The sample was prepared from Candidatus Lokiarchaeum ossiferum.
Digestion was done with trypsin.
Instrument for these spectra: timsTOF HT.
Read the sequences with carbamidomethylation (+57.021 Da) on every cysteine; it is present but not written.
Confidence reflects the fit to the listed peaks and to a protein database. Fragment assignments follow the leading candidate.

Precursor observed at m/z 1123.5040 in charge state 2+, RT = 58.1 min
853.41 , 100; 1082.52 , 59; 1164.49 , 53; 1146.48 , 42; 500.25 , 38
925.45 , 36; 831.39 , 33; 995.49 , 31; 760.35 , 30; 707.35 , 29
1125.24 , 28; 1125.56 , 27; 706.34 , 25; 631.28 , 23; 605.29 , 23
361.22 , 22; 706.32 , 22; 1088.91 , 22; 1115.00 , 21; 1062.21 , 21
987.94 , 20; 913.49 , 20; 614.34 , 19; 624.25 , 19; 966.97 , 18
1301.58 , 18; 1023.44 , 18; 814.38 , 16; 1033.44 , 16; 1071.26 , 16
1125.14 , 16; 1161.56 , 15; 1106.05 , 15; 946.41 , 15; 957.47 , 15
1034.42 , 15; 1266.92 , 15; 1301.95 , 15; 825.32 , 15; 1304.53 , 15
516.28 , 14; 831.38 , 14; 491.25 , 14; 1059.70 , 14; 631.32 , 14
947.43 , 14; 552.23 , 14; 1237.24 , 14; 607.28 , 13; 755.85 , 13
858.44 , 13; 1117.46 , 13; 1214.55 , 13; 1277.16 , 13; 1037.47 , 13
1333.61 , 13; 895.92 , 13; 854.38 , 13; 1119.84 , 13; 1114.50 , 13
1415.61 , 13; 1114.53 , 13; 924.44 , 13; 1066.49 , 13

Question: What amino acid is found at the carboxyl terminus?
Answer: Arginine [R].

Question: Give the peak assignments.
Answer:
361.22 y3
605.29 y5
706.34 y6
853.41 y7
924.44 y8
995.49 y9
1082.52 y10
607.28 y11^2
1415.61 y13
987.94 y18^2
1023.44 y19^2
516.28 b5
631.32 b6
760.35 b7
831.39 b8
946.41 b9
1033.44 b10
1164.49 b11
1146.48 b11-H2O
1304.53 b13-H2O
1114.50 precursor-H2O^2
1115.00 precursor-NH3^2

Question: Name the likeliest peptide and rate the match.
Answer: SIAIMDEADSMSAAFTDESVR, 0.99

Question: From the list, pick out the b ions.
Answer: b5, b6, b7, b8, b9, b10 and b11.

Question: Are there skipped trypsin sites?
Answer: None.

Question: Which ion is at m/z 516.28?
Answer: m/z 516.28 = b5; the first 5 residues (SIAIM), charge 1+.